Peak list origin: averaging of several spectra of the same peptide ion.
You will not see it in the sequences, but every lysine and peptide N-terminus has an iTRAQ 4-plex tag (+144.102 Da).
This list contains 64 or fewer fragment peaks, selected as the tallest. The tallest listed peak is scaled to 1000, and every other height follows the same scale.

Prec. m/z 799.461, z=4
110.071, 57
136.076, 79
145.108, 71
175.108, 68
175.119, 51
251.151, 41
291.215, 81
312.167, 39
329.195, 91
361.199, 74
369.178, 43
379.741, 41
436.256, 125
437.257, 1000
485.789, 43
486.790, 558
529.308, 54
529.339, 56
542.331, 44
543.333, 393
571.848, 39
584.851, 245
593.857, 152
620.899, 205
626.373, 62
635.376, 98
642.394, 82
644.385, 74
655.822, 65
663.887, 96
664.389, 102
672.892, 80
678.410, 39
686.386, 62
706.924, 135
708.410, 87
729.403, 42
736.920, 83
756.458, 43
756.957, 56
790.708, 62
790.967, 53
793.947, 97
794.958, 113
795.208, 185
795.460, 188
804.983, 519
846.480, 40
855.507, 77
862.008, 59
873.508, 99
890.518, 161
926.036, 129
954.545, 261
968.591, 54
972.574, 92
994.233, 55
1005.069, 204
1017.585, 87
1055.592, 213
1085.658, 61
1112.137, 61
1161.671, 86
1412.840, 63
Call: AAQKADVLTTGAGNPVGDKLNVITVGPR (99%)
Modifications: only the fixed ones
Elemental formula: C131[13C]9H240N39[15N]3O42
Order taken from the database: A1-A5, N21-V22, T24-V25, G26-P27
Ions assigned:
145.108 cleaved tag
175.119 y1
312.167 y3-NH3
329.195 y3
369.178 internal PVGD
379.741 b5²⁺
437.257 b6²⁺
486.790 b7²⁺
529.308 y5
543.333 b8²⁺
584.851 b9-H2O²⁺
593.857 b9²⁺
620.899 y10²⁺
635.376 b10-H2O²⁺
642.394 y6
644.385 b10²⁺
663.887 b11-H2O²⁺
664.389 b11-H2O²⁺ M+1
672.892 b11²⁺
678.410 y11²⁺
706.924 y12²⁺
708.410 b12²⁺
736.920 b13²⁺
756.458 y13²⁺
756.957 y13²⁺ M+1
793.947 b14²⁺
794.958 precursor-H2O⁴⁺
795.208 precursor-NH3⁴⁺
795.460 precursor-NH3⁴⁺ M+1
804.983 y14²⁺
855.507 y8
862.008 y15²⁺
873.508 b6
890.518 y16²⁺
926.036 y17²⁺
954.545 y18²⁺
968.591 y9
972.574 b7
1005.069 y19²⁺
1055.592 y20²⁺
1085.658 b8
1112.137 y21²⁺
1161.671 y22²⁺
1412.840 y12

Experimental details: This one is from Plasmodium falciparum. Fragmented by HCD.